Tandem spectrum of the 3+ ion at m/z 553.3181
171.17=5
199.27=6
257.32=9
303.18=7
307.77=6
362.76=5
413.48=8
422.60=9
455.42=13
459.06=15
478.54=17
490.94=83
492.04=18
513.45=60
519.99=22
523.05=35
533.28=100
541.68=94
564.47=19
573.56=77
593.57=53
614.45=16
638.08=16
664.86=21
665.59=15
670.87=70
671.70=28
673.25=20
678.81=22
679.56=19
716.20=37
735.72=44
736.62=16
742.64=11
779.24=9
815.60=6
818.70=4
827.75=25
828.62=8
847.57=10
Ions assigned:
m/z 303.18: y3
m/z 513.45: y5
m/z 257.32: y5++
m/z 614.45: y6
m/z 307.77: y6++
m/z 422.60: y9++
m/z 455.42: b4
m/z 815.60: b8
m/z 459.06: b9++
m/z 523.05: b11++
m/z 573.56: b12++
m/z 678.81: b14++
m/z 362.76: y8-H2O++
m/z 413.48: y9-H2O++
m/z 519.99: y12-H2O++
m/z 478.54: b10-H2O++
m/z 564.47: b12-H2O++
m/z 742.64: b16++ or y8
First choice: [Carbamyl]-AVLKFAAATGATPIAGR, 0.75; else AVLK[Carbamyl]FAAATGATPIAGR, 0.10
Neutral mass: 1656.932 Da

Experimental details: Species listed for the study: Homo sapiens and Mus musculus. The protease here was trypsin. Fragment tolerance: 0.5 m/z.